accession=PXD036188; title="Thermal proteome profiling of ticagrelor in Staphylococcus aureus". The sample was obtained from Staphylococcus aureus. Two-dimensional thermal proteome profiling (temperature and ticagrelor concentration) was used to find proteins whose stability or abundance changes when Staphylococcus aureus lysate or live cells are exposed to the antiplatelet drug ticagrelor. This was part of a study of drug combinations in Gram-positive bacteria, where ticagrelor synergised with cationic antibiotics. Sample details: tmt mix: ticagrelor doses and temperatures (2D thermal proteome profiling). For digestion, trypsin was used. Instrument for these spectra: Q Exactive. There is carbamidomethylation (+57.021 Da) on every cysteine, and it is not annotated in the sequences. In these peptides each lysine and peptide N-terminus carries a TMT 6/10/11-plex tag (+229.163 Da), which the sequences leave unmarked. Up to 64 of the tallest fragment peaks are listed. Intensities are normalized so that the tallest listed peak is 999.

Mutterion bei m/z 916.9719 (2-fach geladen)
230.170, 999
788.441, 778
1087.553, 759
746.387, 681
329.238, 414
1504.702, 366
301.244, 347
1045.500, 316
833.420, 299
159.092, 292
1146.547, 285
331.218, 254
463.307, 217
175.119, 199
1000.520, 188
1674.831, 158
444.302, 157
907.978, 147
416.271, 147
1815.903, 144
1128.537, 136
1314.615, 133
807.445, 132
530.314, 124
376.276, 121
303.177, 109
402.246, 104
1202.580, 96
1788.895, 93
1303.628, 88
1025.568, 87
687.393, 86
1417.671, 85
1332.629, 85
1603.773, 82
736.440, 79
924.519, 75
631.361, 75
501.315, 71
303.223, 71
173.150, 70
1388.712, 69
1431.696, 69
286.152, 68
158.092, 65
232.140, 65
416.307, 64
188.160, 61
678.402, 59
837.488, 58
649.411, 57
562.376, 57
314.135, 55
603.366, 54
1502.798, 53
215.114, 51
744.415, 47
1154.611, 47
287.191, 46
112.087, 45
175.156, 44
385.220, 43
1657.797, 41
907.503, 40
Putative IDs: {"VSNTDSPDTWVVAGR": "firm"}
Error: +1.4 ppm
Intensity explained: 75%
Bond coverage: 13 of 14
Precursor neutral mass: 1831.929 Da
Order taken from the database: P7-D8
Ions assigned:
175.12 y1
232.14 y2
303.18 y3
402.25 y4
501.32 y5
687.39 y6
788.44 y7
1000.52 y9
1087.55 y10
1202.58 y11
1303.63 y12
1417.67 y13
1504.70 y14
329.24 b1
416.27 b2
530.31 b3
631.36 b4
746.39 b5
833.42 b6
1045.50 b8
1146.55 b9
1332.63 b10
1431.70 b11
158.09 y1-NH3
215.11 y2-NH3
286.15 y3-NH3
385.22 y4-NH3
1128.54 b9-H2O
1314.62 b10-H2O
301.24 a1
603.37 a4
314.14 PDT internal
112.09 immonium R-NH3
159.09 immonium W
230.17 intact tag